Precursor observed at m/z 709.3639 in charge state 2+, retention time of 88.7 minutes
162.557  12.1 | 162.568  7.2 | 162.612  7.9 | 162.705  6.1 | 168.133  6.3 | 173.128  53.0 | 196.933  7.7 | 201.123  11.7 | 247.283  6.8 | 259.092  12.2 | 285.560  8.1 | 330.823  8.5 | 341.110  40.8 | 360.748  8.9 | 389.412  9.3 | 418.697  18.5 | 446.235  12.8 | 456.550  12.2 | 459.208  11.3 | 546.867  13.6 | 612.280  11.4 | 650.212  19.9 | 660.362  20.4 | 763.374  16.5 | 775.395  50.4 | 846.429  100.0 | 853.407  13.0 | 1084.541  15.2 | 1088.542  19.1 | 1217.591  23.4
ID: SIEELAN(deam)TLNNAK
Probability correct: 0.98
PTMs: deamidation on N7; Molecular formula: C59H100N16O24; Mass error: +2.5 ppm; Explained intensity: 56%; Cleavages seen: 7 of 12; Order taken from the database: S1-I2, T8-L9, N10-K13
Ions assigned: a2 = 173.128; b2 = 201.123; int(EE) = 259.092; y4 = 446.235; b4 = 459.208; y6 = 660.362; y7 = 775.395; y8 = 846.429; y10 = 1088.542; y11 = 1217.591

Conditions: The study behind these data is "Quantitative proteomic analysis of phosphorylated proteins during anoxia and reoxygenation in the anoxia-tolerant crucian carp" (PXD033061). organism=Carassius carassius. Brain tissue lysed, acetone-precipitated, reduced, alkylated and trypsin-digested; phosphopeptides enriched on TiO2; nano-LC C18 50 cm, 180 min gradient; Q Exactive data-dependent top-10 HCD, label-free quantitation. Proteins were cut into peptides with trypsin. These spectra were measured on Q Exactive.